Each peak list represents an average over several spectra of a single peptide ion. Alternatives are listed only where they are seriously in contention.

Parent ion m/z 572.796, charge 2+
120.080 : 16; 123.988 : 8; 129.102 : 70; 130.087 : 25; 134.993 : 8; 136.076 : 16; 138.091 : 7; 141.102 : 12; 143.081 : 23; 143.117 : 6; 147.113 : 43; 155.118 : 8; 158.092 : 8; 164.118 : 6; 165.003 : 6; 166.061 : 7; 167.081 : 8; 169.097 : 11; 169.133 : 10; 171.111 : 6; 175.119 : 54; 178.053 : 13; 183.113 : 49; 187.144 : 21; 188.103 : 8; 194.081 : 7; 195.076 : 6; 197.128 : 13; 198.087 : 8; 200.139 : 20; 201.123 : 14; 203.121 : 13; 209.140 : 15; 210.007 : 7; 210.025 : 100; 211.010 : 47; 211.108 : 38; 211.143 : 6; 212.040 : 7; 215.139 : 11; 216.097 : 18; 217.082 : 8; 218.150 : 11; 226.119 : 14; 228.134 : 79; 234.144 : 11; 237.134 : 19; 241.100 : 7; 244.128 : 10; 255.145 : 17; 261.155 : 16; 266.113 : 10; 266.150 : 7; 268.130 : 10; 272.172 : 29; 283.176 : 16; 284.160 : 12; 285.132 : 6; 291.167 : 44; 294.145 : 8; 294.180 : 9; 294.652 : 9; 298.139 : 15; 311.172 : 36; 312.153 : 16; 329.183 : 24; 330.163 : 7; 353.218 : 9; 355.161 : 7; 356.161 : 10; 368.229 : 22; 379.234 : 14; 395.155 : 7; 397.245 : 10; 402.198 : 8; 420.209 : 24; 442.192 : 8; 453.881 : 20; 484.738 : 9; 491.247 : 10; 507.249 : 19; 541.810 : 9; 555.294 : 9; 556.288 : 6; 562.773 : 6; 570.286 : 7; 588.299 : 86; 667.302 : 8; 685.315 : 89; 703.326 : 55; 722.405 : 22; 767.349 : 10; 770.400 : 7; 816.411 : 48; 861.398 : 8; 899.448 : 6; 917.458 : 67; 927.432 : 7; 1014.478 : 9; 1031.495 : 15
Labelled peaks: y1 +K at 147.113; y2 +S at 234.144; y3 +G at 291.167; y4 +E at 420.209; y5 +A at 491.247; y6 +P at 588.299; y6²⁺ at 294.652; y7 +S[Formyl] at 703.326; y8 +L at 816.411; y9 +T at 917.458; y10 +N at 1031.495; b2 +LN at 228.134; b3 +T at 329.183; y1-H2O at 129.102; y1-NH3 at 130.087; y4-H2O at 402.198; y6-H2O at 570.286; y7-H2O at 685.315; y9-H2O at 899.448; y10-NH3 at 1014.478; y10-H2O²⁺ at 507.249; b2-NH3 at 211.108; b3-H2O at 311.172; b3-NH3 at 312.153; a2 at 200.139; internal PA-CO at 141.102; internal PA at 169.097; internal TL-CO at 187.144; internal NT-CO at 188.103; internal TL-H2O at 197.128; internal NT-H2O at 198.087; internal TL at 215.139; internal NT at 216.097; internal PAE at 298.139; internal TLS[Formyl] at 330.163; internal PAEG at 355.161; internal PAEGS at 442.192
Rank 1: LNTLS[Formyl]PAEGSK - 0.99
Modifications: formylation on S5
Calculated mass: 1143.5772 Da
Explained intensity: 53%
Protein: Large ribosomal subunit protein uL15 (rplO, P02413)
Position in protein: 3-13

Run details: Sample source (organism): Escherichia coli. The technique used to fragment the peptides was HCD.